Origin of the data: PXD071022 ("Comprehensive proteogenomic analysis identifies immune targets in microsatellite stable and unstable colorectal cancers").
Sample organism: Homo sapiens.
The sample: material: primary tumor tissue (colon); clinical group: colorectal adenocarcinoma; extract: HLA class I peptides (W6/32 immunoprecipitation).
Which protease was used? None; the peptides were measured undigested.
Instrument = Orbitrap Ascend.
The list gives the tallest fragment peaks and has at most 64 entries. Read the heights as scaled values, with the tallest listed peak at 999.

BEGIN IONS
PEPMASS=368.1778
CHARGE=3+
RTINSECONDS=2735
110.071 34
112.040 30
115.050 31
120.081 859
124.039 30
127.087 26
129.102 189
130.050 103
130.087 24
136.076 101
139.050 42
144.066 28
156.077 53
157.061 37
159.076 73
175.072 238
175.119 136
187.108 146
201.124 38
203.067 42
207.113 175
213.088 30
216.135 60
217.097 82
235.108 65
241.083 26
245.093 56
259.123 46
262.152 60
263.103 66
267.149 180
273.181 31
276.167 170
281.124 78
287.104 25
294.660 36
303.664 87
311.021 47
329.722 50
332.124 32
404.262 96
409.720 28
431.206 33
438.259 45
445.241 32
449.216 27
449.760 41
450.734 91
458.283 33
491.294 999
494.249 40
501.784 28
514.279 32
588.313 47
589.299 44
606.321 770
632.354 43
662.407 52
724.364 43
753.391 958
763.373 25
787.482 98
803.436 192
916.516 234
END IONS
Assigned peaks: 120.081 [imm. F], 175.072 [a2], 175.119 [y1], 203.067 [b2], 207.113 [int. SF-CO], 216.135 [int. SK], 217.097 [int. SF-H2O], 235.108 [int. SF], 263.103 [int. FD], 276.167 [y2], 294.660 [y5-H2O²⁺], 303.664 [y5²⁺], 332.124 [b3-H2O], 404.262 [y3], 450.734 [y7²⁺], 491.294 [y4], 494.249 [y8²⁺], 588.313 [y5-H2O], 589.299 [y5-NH3], 606.321 [y5], 753.391 [y6]
Putative IDs: {"DSFFDSKTR": "99%"}
PTMs: none; Calculated mass: 1101.5091 Da; Error: +2.2 ppm; Cleavages seen: 8 of 8; Protein match: Anoctamin-1 (ANO1, Q5XXA6); Residues: 238-246; Protein's organism: Homo sapiens; Stretches of unproven order: none